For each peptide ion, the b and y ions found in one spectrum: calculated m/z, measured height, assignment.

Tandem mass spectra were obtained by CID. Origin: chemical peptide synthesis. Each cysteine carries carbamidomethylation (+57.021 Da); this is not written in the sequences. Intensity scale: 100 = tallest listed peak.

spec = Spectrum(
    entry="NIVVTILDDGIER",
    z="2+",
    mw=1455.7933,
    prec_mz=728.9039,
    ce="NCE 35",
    msms={1342.758: (1, "y(12)"), 1282.689: (5, "b(12)"), 1229.674: (26, "y(11)"), 1153.646: (7, "b(11)"), 1130.605: (38, "y(10)"), 1040.562: (3, "b(10)"), 1031.537: (54, "y(9)"), 983.541: (7, "b(9)"), 930.489: (26, "y(8)"), 868.514: (9, "b(8)"), 817.405: (100, "y(7)"), 753.487: (20, "b(7)"), 704.321: (74, "y(6)"), 671.882: (2, "y(12)^2"), 640.403: (21, "b(6)"), 615.340: (10, "y(11)^2"), 589.294: (16, "y(5)"), 527.319: (12, "b(5)"), 516.272: (1, "y(9)^2"), 474.267: (17, "y(4)"), 426.271: (14, "b(4)"), 417.246: (4, "y(3)"), 409.206: (1, "y(7)^2"), 327.203: (25, "b(3)"), 304.162: (7, "y(2)"), 228.134: (7, "b(2)")}
)

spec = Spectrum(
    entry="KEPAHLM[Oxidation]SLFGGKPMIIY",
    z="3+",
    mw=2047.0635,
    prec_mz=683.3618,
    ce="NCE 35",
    msms={1412.735: (1, "b(13)"), 1372.700: (1, "y(12)"), 1284.641: (1, "b(12)"), 1225.665: (1, "y(11)"), 1170.598: (1, "b(10)"), 1138.633: (3, "y(10)"), 1025.549: (10, "y(9)"), 1023.529: (3, "b(9)"), 960.492: (10, "y(17)^2"), 934.002: (80, "b(17)^2"), 910.445: (23, "b(8)"), 878.480: (18, "y(8)"), 877.460: (100, "b(16)^2"), 847.444: (4, "y(15)^2"), 823.413: (3, "b(7)"), 821.459: (7, "y(7)"), 820.918: (7, "b(15)^2"), 764.438: (2, "y(6)"), 755.398: (6, "b(14)^2"), 743.396: (5, "y(13)^2"), 706.871: (5, "b(13)^2"), 676.378: (5, "b(6)"), 642.824: (11, "b(12)^2"), 636.343: (10, "y(5)"), 585.802: (66, "b(10)^2"), 563.294: (7, "b(5)"), 539.290: (5, "y(4)"), 513.278: (4, "y(9)^2"), 512.268: (16, "b(9)^2"), 426.235: (5, "b(4)"), 412.210: (5, "b(7)^2"), 411.233: (4, "y(7)^2"), 408.249: (4, "y(3)"), 355.198: (2, "b(3)"), 295.165: (16, "y(2)"), 282.150: (2, "b(5)^2"), 258.145: (2, "b(2)")}
)

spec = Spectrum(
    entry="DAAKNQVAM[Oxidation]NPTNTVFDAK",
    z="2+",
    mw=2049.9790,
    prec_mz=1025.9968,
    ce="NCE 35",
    msms={1904.881: (1, "b(18)"), 1864.922: (1, "y(17)"), 1833.844: (38, "b(17)"), 1793.885: (1, "y(16)"), 1718.817: (9, "b(16)"), 1665.790: (26, "y(15)"), 1571.748: (15, "b(15)"), 1551.747: (12, "y(14)"), 1472.680: (5, "b(14)"), 1423.689: (26, "y(13)"), 1371.632: (12, "b(13)"), 1324.620: (86, "y(12)"), 1257.589: (7, "b(12)"), 1253.583: (30, "y(11)"), 1156.542: (2, "b(11)"), 1106.548: (53, "y(10)"), 1059.489: (33, "b(10)"), 992.505: (100, "y(9)"), 968.483: (47, "y(18)^2"), 952.944: (8, "b(18)^2"), 945.446: (18, "b(9)"), 932.965: (23, "y(17)^2"), 917.425: (16, "b(17)^2"), 897.446: (30, "y(16)^2"), 895.452: (7, "y(8)"), 859.912: (3, "b(16)^2"), 833.399: (3, "y(15)^2"), 798.410: (15, "b(8)"), 794.404: (14, "y(7)"), 786.378: (3, "b(15)^2"), 776.377: (4, "y(14)^2"), 736.844: (3, "b(14)^2"), 727.373: (29, "b(7)"), 712.348: (2, "y(13)^2"), 686.320: (1, "b(13)^2"), 680.361: (18, "y(6)"), 662.814: (1, "y(12)^2"), 629.298: (2, "b(12)^2"), 628.305: (8, "b(6)"), 627.295: (2, "y(11)^2"), 579.314: (12, "y(5)"), 530.248: (1, "b(10)^2"), 500.246: (8, "b(5)"), 480.245: (27, "y(4)"), 386.203: (3, "b(4)"), 333.177: (7, "y(3)")}
)

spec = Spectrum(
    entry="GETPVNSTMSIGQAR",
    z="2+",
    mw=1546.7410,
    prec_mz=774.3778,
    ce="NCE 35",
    msms={1373.637: (4, "b(14)"), 1302.599: (5, "b(13)"), 1260.636: (9, "y(12)"), 1174.541: (3, "b(12)"), 1163.584: (3, "y(11)"), 1117.519: (12, "b(11)"), 1064.515: (16, "y(10)"), 1004.435: (3, "b(10)"), 950.472: (10, "y(9)"), 917.403: (7, "b(9)"), 863.440: (10, "y(8)"), 786.363: (1, "b(8)"), 762.393: (13, "y(7)"), 685.315: (5, "b(7)"), 681.346: (31, "y(13)^2"), 631.352: (100, "y(6)"), 630.822: (100, "y(12)^2"), 598.283: (3, "b(6)"), 582.296: (2, "y(11)^2"), 544.320: (8, "y(5)"), 484.240: (2, "b(5)"), 432.224: (3, "y(8)^2"), 431.236: (23, "y(4)"), 385.172: (3, "b(4)"), 374.215: (3, "y(3)"), 288.119: (3, "b(3)"), 246.156: (2, "y(2)")}
)

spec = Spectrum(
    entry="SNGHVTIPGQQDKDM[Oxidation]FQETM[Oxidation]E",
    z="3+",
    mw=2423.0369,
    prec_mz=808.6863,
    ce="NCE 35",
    msms={1618.636: (1, "y(13)"), 1477.703: (1, "b(14)"), 1433.556: (1, "y(11)"), 1362.676: (1, "b(13)"), 1305.497: (2, "y(10)"), 1234.581: (2, "b(12)"), 1190.470: (2, "y(9)"), 1138.999: (22, "b(20)^2"), 1119.554: (2, "b(11)"), 1111.988: (3, "y(19)^2"), 1083.478: (1, "y(18)^2"), 1065.481: (62, "b(19)^2"), 1062.375: (4, "y(8)"), 1014.958: (100, "b(18)^2"), 1014.948: (100, "y(17)^2"), 991.496: (5, "b(10)"), 965.414: (3, "y(16)^2"), 950.436: (75, "b(17)^2"), 947.349: (3, "y(7)"), 914.890: (3, "y(15)^2"), 886.407: (43, "b(16)^2"), 863.437: (1, "b(9)"), 858.348: (49, "y(14)^2"), 812.873: (3, "b(15)^2"), 800.313: (3, "y(6)"), 739.355: (12, "b(14)^2"), 717.282: (6, "y(11)^2"), 709.363: (46, "b(7)"), 681.842: (3, "b(13)^2"), 653.252: (11, "y(10)^2"), 653.245: (11, "y(5)"), 617.794: (3, "b(12)^2"), 596.279: (4, "b(6)"), 560.281: (3, "b(11)^2"), 525.186: (7, "y(4)"), 496.251: (1, "b(10)^2"), 495.231: (4, "b(5)"), 432.222: (1, "b(9)^2"), 403.711: (1, "b(8)^2"), 396.163: (14, "b(4)"), 396.144: (14, "y(3)"), 355.185: (1, "b(7)^2"), 295.096: (7, "y(2)"), 259.104: (1, "b(3)")}
)

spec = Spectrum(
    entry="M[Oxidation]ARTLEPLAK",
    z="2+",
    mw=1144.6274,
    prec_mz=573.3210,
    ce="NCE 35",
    msms={999.529: (44, "b(9)"), 998.599: (1, "y(9)"), 928.492: (37, "b(8)"), 927.562: (1, "y(8)"), 815.408: (2, "b(7)"), 771.461: (4, "y(7)"), 718.355: (100, "b(6)"), 670.413: (1, "y(6)"), 589.313: (5, "b(5)"), 557.329: (3, "y(5)"), 500.268: (18, "b(9)^2"), 499.803: (1, "y(9)^2"), 476.229: (1, "b(4)"), 464.750: (10, "b(8)^2"), 428.287: (75, "y(4)"), 408.208: (30, "b(7)^2"), 386.234: (1, "y(7)^2"), 375.181: (1, "b(3)"), 359.681: (2, "b(6)^2"), 331.234: (3, "y(3)"), 295.160: (1, "b(5)^2"), 279.168: (2, "y(5)^2"), 219.080: (2, "b(2)"), 218.150: (14, "y(2)")}
)

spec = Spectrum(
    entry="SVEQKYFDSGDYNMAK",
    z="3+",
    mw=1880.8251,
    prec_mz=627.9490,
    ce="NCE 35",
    msms={1141.516: (1, "b(10)"), 1084.495: (1, "b(9)"), 1000.404: (5, "y(9)"), 997.463: (3, "b(8)"), 885.377: (7, "y(8)"), 882.436: (5, "b(7)"), 868.367: (3, "b(15)^2"), 848.370: (100, "y(14)^2"), 832.849: (2, "b(14)^2"), 798.345: (9, "y(7)"), 783.848: (11, "y(13)^2"), 767.328: (5, "b(13)^2"), 741.324: (7, "y(6)"), 735.367: (4, "b(6)"), 719.819: (7, "y(12)^2"), 710.307: (1, "b(12)^2"), 655.772: (2, "y(11)^2"), 574.240: (5, "y(10)^2"), 572.304: (3, "b(5)"), 571.262: (4, "b(10)^2"), 542.751: (7, "b(9)^2"), 500.706: (3, "y(9)^2"), 499.235: (7, "b(8)^2"), 463.233: (5, "y(4)"), 444.209: (1, "b(4)"), 443.192: (7, "y(8)^2"), 441.721: (3, "b(7)^2"), 399.676: (1, "y(7)^2"), 371.165: (1, "y(6)^2"), 368.187: (1, "b(6)^2"), 349.190: (3, "y(3)"), 316.150: (2, "b(3)"), 313.652: (1, "y(5)^2"), 232.120: (1, "y(4)^2"), 218.150: (2, "y(2)"), 187.108: (3, "b(2)")}
)

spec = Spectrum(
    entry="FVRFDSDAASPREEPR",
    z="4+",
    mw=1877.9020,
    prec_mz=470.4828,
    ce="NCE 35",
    msms={1009.474: (1, "b(9)"), 941.480: (1, "y(8)"), 938.437: (2, "b(8)"), 867.400: (7, "b(7)"), 783.411: (1, "y(6)"), 752.373: (6, "b(6)"), 739.855: (1, "b(13)^2"), 738.839: (1, "y(13)^2"), 686.358: (1, "y(5)"), 675.333: (1, "b(12)^2"), 665.341: (11, "b(5)"), 665.305: (11, "y(12)^2"), 607.792: (18, "y(11)^2"), 597.283: (1, "b(11)^2"), 577.952: (31, "y(15)^3"), 568.937: (2, "b(15)^3"), 564.276: (42, "y(10)^2"), 550.314: (2, "b(4)"), 548.757: (3, "b(10)^2"), 544.929: (100, "y(14)^3"), 536.586: (2, "b(14)^3"), 506.762: (54, "y(9)^2"), 505.241: (5, "b(9)^2"), 492.895: (1, "y(13)^3"), 450.558: (1, "b(12)^3"), 435.725: (50, "y(7)^2"), 434.203: (34, "b(7)^2"), 405.530: (6, "y(11)^3"), 403.245: (4, "b(3)"), 401.214: (1, "y(3)"), 392.209: (13, "y(6)^2"), 376.690: (14, "b(6)^2"), 376.520: (14, "y(10)^3"), 338.177: (5, "y(9)^3"), 333.174: (11, "b(5)^2"), 314.498: (1, "y(8)^3"), 290.819: (1, "y(7)^3"), 275.660: (1, "b(4)^2"), 272.172: (38, "y(2)"), 265.632: (1, "y(4)^2"), 261.808: (1, "y(6)^3"), 247.144: (9, "b(2)"), 229.458: (1, "y(5)^3"), 202.126: (1, "b(3)^2"), 201.111: (1, "y(3)^2"), 175.119: (4, "y(1)")}
)

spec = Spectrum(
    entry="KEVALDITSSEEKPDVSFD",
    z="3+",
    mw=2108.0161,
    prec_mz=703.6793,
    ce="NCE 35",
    msms={1430.737: (1, "b(13)"), 1340.585: (1, "y(12)"), 1302.642: (2, "b(12)"), 1239.538: (1, "y(11)"), 1173.600: (1, "b(11)"), 1152.505: (1, "y(10)"), 1065.474: (2, "y(9)"), 1044.557: (1, "b(10)"), 990.968: (4, "y(18)^2"), 988.497: (27, "b(18)^2"), 957.525: (2, "b(9)"), 936.431: (8, "y(8)"), 926.447: (1, "y(17)^2"), 914.962: (86, "b(17)^2"), 871.446: (100, "b(16)^2"), 870.493: (4, "b(8)"), 841.394: (1, "y(15)^2"), 821.912: (6, "b(15)^2"), 807.388: (7, "y(7)"), 784.852: (1, "y(14)^2"), 769.445: (4, "b(7)"), 764.399: (1, "b(14)^2"), 727.338: (1, "y(13)^2"), 715.872: (11, "b(13)^2"), 679.293: (12, "y(6)"), 670.796: (3, "y(12)^2"), 656.361: (3, "b(6)"), 651.825: (12, "b(12)^2"), 620.272: (3, "y(11)^2"), 587.304: (10, "b(11)^2"), 582.241: (1, "y(5)"), 576.756: (3, "y(10)^2"), 541.334: (6, "b(5)"), 533.240: (1, "y(9)^2"), 522.782: (2, "b(10)^2"), 479.266: (1, "b(9)^2"), 467.214: (1, "y(4)"), 435.750: (1, "b(8)^2"), 428.250: (1, "b(4)"), 404.198: (1, "y(7)^2"), 385.226: (1, "b(7)^2"), 368.145: (9, "y(3)"), 357.213: (1, "b(3)"), 281.113: (9, "y(2)"), 271.171: (1, "b(5)^2"), 258.145: (1, "b(2)")}
)

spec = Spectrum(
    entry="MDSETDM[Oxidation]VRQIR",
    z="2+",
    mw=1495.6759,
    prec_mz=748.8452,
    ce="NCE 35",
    msms={1322.572: (5, "b(11)"), 1250.616: (1, "y(10)"), 1209.487: (1, "b(10)"), 1163.584: (1, "y(9)"), 1081.429: (1, "b(9)"), 1034.541: (5, "y(8)"), 826.259: (1, "b(7)"), 818.466: (3, "y(6)"), 683.325: (2, "y(11)^2"), 679.224: (5, "b(6)"), 671.431: (2, "y(5)"), 625.812: (100, "y(10)^2"), 605.247: (3, "b(10)^2"), 572.363: (3, "y(4)"), 564.197: (1, "b(5)"), 541.218: (1, "b(9)^2"), 517.774: (5, "y(8)^2"), 467.250: (2, "y(7)^2"), 463.149: (3, "b(4)"), 416.262: (4, "y(3)"), 409.737: (22, "y(6)^2"), 334.107: (1, "b(3)"), 288.203: (2, "y(2)"), 247.075: (1, "b(2)")}
)

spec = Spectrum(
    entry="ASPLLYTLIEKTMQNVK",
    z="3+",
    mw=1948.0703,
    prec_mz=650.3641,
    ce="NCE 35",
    msms={1330.762: (1, "b(12)"), 1229.714: (1, "b(11)"), 1203.677: (1, "y(10)"), 1101.619: (1, "b(10)"), 1090.593: (1, "y(9)"), 977.508: (1, "y(8)"), 972.576: (1, "b(9)"), 939.524: (1, "y(16)^2"), 901.990: (1, "b(16)^2"), 896.008: (100, "y(15)^2"), 859.492: (1, "b(8)"), 852.455: (1, "b(15)^2"), 848.466: (4, "y(7)"), 847.482: (10, "y(14)^2"), 795.434: (1, "b(14)^2"), 790.939: (21, "y(13)^2"), 746.408: (1, "b(7)"), 734.397: (28, "y(12)^2"), 731.405: (1, "b(13)^2"), 720.371: (3, "y(6)"), 665.884: (1, "b(12)^2"), 652.866: (1, "y(11)^2"), 619.323: (2, "y(5)"), 615.361: (1, "b(11)^2"), 602.342: (2, "y(10)^2"), 545.800: (3, "y(9)^2"), 489.258: (1, "y(8)^2"), 488.283: (1, "y(4)"), 482.297: (5, "b(5)"), 424.737: (1, "y(7)^2"), 369.213: (1, "b(4)"), 360.689: (1, "y(6)^2"), 360.224: (1, "y(3)"), 310.165: (1, "y(5)^2"), 256.129: (1, "b(3)"), 246.181: (1, "y(2)")}
)

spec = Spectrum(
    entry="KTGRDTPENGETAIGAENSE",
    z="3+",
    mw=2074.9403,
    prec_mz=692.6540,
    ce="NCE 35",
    msms={1518.655: (1, "y(15)"), 1470.718: (1, "b(14)"), 1417.608: (1, "y(14)"), 1320.555: (1, "y(13)"), 1286.597: (1, "b(12)"), 1191.512: (1, "y(12)"), 1185.549: (1, "b(11)"), 1077.469: (1, "y(11)"), 1020.448: (1, "y(10)"), 999.485: (1, "b(9)"), 974.430: (3, "y(19)^2"), 964.951: (45, "b(19)^2"), 923.906: (1, "y(18)^2"), 921.435: (52, "b(18)^2"), 895.395: (1, "y(17)^2"), 891.405: (2, "y(9)"), 885.442: (1, "b(8)"), 864.413: (54, "b(17)^2"), 799.892: (45, "b(16)^2"), 790.358: (3, "y(8)"), 764.374: (11, "b(15)^2"), 756.400: (1, "b(7)"), 735.863: (100, "b(14)^2"), 719.321: (8, "y(7)"), 679.321: (27, "b(13)^2"), 659.347: (1, "b(6)"), 643.802: (55, "b(12)^2"), 606.237: (24, "y(6)"), 593.278: (10, "b(11)^2"), 558.299: (2, "b(5)"), 549.215: (2, "y(5)"), 528.757: (1, "b(10)^2"), 500.246: (3, "b(9)^2"), 478.178: (5, "y(4)"), 443.272: (6, "b(4)"), 443.225: (6, "b(8)^2"), 378.704: (1, "b(7)^2"), 349.135: (4, "y(3)"), 330.177: (2, "b(6)^2"), 287.171: (1, "b(3)"), 279.653: (1, "b(5)^2"), 235.092: (4, "y(2)"), 230.150: (1, "b(2)"), 222.140: (1, "b(4)^2")}
)

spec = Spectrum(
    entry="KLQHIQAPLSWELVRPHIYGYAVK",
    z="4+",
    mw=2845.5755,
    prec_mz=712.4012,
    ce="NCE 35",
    msms={1931.054: (1, "y(16)"), 1643.927: (1, "b(14)"), 1544.858: (1, "y(13)"), 1431.774: (1, "b(12)"), 1415.816: (1, "y(12)"), 1350.742: (1, "b(23)^2"), 1302.732: (1, "y(11)"), 1301.208: (1, "b(22)^2"), 1265.690: (1, "b(21)^2"), 1239.176: (1, "y(21)^2"), 1203.663: (1, "y(10)"), 1184.158: (1, "b(20)^2"), 1170.647: (4, "y(20)^2"), 1155.647: (1, "b(19)^2"), 1116.652: (5, "b(10)"), 1114.105: (11, "y(19)^2"), 1074.115: (1, "b(18)^2"), 1050.075: (31, "y(18)^2"), 1047.562: (7, "y(9)"), 1029.620: (6, "b(9)"), 1017.573: (5, "b(17)^2"), 1014.557: (91, "y(17)^2"), 966.031: (23, "y(16)^2"), 950.509: (2, "y(8)"), 916.536: (1, "b(8)"), 909.489: (100, "y(15)^2"), 906.834: (23, "y(23)^3"), 900.831: (17, "b(23)^3"), 867.808: (24, "b(22)^3"), 865.972: (54, "y(14)^2"), 844.129: (9, "b(21)^3"), 826.453: (1, "y(21)^3"), 822.467: (6, "b(14)^2"), 819.484: (32, "b(7)"), 813.451: (4, "y(7)"), 780.767: (5, "y(20)^3"), 772.933: (74, "y(13)^2"), 770.767: (2, "b(19)^3"), 748.446: (8, "b(6)"), 716.413: (6, "b(18)^3"), 716.391: (6, "b(12)^2"), 700.386: (9, "y(18)^3"), 700.366: (9, "y(6)"), 678.718: (8, "b(17)^3"), 651.870: (23, "y(11)^2"), 644.356: (3, "y(16)^3"), 620.388: (14, "b(5)"), 606.661: (11, "y(15)^3"), 602.335: (11, "y(10)^2"), 600.681: (1, "b(15)^3"), 558.830: (12, "b(10)^2"), 548.647: (1, "b(14)^3"), 537.303: (4, "y(5)"), 524.285: (4, "y(9)^2"), 515.624: (12, "y(13)^3"), 515.314: (12, "b(9)^2"), 507.304: (14, "b(4)"), 480.282: (2, "y(4)"), 475.758: (1, "y(8)^2"), 472.610: (1, "y(12)^3"), 458.772: (8, "b(8)^2"), 410.245: (14, "b(7)^2"), 407.229: (2, "y(7)^2"), 401.893: (5, "y(10)^3"), 374.727: (6, "b(6)^2"), 370.245: (2, "b(3)"), 350.687: (1, "y(6)^2"), 343.878: (1, "b(9)^3"), 317.508: (2, "y(8)^3"), 317.218: (2, "y(3)"), 310.698: (1, "b(5)^2"), 306.184: (1, "b(8)^3"), 273.833: (1, "b(7)^3"), 269.155: (1, "y(5)^2"), 254.156: (1, "b(4)^2"), 250.154: (1, "b(6)^3"), 246.181: (1, "y(2)"), 242.186: (2, "b(2)"), 207.467: (1, "b(5)^3")}
)